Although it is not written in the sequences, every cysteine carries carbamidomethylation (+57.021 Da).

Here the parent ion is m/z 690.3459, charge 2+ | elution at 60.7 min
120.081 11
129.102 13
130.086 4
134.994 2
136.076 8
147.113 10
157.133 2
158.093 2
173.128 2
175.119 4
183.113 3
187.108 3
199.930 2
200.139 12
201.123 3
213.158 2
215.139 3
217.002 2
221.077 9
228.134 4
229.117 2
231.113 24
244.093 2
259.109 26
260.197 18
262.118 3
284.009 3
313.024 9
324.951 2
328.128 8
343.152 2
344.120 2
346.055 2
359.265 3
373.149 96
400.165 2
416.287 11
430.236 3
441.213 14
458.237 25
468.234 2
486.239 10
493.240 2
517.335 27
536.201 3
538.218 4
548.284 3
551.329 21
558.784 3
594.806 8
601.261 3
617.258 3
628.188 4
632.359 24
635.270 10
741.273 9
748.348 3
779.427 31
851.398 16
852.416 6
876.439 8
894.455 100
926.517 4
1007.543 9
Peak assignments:
mz,ion
147.113,y1
260.197,y2
359.265,y3
416.287,y4
517.335,y5
632.359,y6
779.427,y7
894.455,y8
1007.543,y9
259.109,b2
373.149,b3
486.239,b4
601.261,b5
129.102,y1-H2O
130.086,y1-NH3
876.439,y8-H2O
231.113,a2
458.237,a4
200.139,int. NI-CO
201.123,int. ID-CO
213.158,int. VL
228.134,int. NI
229.117,int. ID
262.118,int. FN
120.081,immonium F
Proposed peptide: (-17.03)-QFNIDFDTGVLK
Confidence in the match: almost certain, 99%
Chemical formula: C64H94N14O20
Monoisotopic mass: 1378.6769 Da
Intensity explained: 71%
Bonds covered: 10 of 11
Stretches of unproven order: Q1-F2

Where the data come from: Sample from Homo sapiens. Digest: trypsin. Fragmentation mode: HCD.